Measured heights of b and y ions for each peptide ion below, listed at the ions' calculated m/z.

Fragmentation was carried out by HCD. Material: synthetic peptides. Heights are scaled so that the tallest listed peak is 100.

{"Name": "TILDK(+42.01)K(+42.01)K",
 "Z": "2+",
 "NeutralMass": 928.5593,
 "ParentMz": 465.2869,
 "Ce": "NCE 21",
 "masses": [147.113, 215.139, 317.218, 328.223, 358.221, 414.763, 487.324, 602.351, 715.435, 828.519],
 "heights": [1, 38, 2, 4, 15, 3, 3, 17, 100, 1],
 "ion": ["y1+", "b2+", "y2+", "b3+", "y5++", "y6++", "y3+", "y4+", "y5+", "y6+"]}

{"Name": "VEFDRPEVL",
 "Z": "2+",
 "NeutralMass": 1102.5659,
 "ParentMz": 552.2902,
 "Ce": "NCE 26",
 "masses": [132.102, 229.118, 231.170, 437.209, 486.743, 728.394, 744.367, 873.410, 875.462, 972.479, 1004.505],
 "heights": [20, 49, 9, 6, 13, 11, 14, 19, 100, 20, 22],
 "ion": ["y1+", "b2+", "y2+", "b7++", "b8++", "y6+", "b6+", "b7+", "y7+", "b8+", "y8+"]}

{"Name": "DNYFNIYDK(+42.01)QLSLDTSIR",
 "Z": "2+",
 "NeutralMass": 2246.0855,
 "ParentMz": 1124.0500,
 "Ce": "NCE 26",
 "masses": [175.119, 230.077, 288.203, 375.235, 393.140, 476.283, 540.209, 591.310, 654.252, 704.394, 767.336, 791.426, 904.510, 930.399, 1032.568, 1202.674, 1317.701, 1456.674, 1480.764, 1593.848, 1707.891],
 "heights": [11, 27, 3, 10, 42, 14, 12, 23, 15, 20, 27, 60, 29, 3, 24, 24, 40, 6, 100, 16, 23],
 "ion": ["y1+", "b2+", "y2+", "y3+", "b3+", "y4+", "b4+", "y5+", "b5+", "y6+", "b6+", "y7+", "y8+", "b7+", "y9+", "y10+", "y11+", "b11+", "y12+", "y13+", "y14+"]}

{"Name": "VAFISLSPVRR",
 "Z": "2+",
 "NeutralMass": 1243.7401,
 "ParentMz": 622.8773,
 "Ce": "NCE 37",
 "masses": [171.113, 175.119, 307.690, 318.181, 331.220, 364.232, 407.748, 431.265, 464.290, 518.297, 527.341, 537.825, 573.343, 614.373, 727.457, 814.489, 927.573, 1070.636, 1074.642, 1145.679],
 "heights": [77, 100, 7, 81, 2, 7, 20, 5, 24, 4, 24, 52, 47, 44, 17, 57, 19, 12, 8, 4],
 "ion": ["b2+", "y1+", "y5++", "b3+", "y2+", "y6++", "y7++", "b4+", "y8++", "b5+", "y4+", "y9++", "y10++", "y5+", "y6+", "y7+", "y8+", "b10+", "y9+", "y10+"]}

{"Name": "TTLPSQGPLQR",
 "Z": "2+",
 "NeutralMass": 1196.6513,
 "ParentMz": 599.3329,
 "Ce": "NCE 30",
 "masses": [175.119, 203.103, 303.178, 349.701, 441.743, 498.285, 513.314, 570.336, 698.394, 785.426, 882.479, 995.563],
 "heights": [2, 13, 2, 2, 67, 17, 6, 18, 9, 19, 100, 8],
 "ion": ["y1+", "b2+", "y2+", "y6++", "y8++", "y9++", "y4+", "y5+", "y6+", "y7+", "y8+", "y9+"]}

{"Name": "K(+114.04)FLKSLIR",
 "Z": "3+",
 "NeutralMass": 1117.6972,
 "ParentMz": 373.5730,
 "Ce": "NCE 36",
 "masses": [175.119, 288.203, 308.711, 365.253, 401.287, 438.787, 488.319, 616.414, 729.498, 876.567],
 "heights": [34, 31, 6, 3, 25, 7, 100, 56, 45, 25],
 "ion": ["y1+", "y2+", "y5++", "y6++", "y3+", "y7++", "y4+", "y5+", "y6+", "y7+"]}

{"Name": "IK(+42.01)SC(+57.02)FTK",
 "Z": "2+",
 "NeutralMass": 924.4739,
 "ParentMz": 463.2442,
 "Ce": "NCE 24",
 "masses": [147.113, 248.160, 284.197, 371.229, 390.191, 395.229, 406.702, 531.260, 555.260, 642.292, 678.328, 779.376, 812.397],
 "heights": [9, 6, 32, 3, 1, 5, 20, 1, 5, 100, 1, 2, 53],
 "ion": ["y1+", "y2+", "b2+", "b3+", "b6++", "y3+", "y6++", "b4+", "y4+", "y5+", "b5+", "b6+", "y6+"]}

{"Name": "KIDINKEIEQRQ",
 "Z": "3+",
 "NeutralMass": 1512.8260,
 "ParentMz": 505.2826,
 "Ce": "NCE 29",
 "masses": [147.076, 242.186, 303.178, 337.185, 356.721, 357.213, 401.706, 421.243, 431.236, 465.754, 470.297, 477.785, 522.775, 542.306, 560.279, 579.317, 584.340, 636.831, 673.363, 684.386, 693.373, 712.435, 802.405, 841.478, 930.500, 1044.543],
 "heights": [7, 6, 7, 3, 1, 7, 2, 18, 27, 10, 5, 8, 16, 3, 47, 20, 7, 100, 48, 8, 86, 9, 22, 3, 4, 3],
 "ion": ["y1+", "b2+", "y2+", "y5++", "b6++", "b3+", "y6++", "b7++", "y3+", "y7++", "b4+", "b8++", "y8++", "b9++", "y4+", "y9++", "b5+", "y10++", "y5+", "b11++", "y11++", "b6+", "y6+", "b7+", "y7+", "y8+"]}